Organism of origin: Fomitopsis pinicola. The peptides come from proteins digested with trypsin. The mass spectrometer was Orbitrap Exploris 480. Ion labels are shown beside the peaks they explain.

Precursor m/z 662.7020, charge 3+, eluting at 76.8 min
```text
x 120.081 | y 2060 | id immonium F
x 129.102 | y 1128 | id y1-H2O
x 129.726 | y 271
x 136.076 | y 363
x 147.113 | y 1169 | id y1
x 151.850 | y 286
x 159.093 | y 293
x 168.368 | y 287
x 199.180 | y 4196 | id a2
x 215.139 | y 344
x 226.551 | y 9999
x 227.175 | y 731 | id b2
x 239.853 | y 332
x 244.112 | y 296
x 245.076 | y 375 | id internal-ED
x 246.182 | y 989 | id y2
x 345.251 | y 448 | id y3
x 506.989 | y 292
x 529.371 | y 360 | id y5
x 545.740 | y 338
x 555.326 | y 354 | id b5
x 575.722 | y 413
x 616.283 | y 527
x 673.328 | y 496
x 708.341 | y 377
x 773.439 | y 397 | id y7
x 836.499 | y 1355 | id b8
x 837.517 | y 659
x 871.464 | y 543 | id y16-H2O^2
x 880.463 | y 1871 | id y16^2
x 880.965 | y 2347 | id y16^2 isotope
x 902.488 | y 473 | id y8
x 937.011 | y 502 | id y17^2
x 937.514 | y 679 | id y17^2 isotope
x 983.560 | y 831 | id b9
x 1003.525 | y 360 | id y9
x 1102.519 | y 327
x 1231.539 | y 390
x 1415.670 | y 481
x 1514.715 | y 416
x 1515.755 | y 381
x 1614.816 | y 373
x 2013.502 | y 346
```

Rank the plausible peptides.
IIGDRLPAFTEDELAVVK
Match probability: 99%

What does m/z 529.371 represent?
What appears at m/z 529.371 is y5, namely the last 5 residues (LAVVK), charge 1+.

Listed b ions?
b2, b5, b8 and b9.

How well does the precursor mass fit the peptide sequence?
The m/z should be 662.7017 in theory, so the error is +0.4 ppm.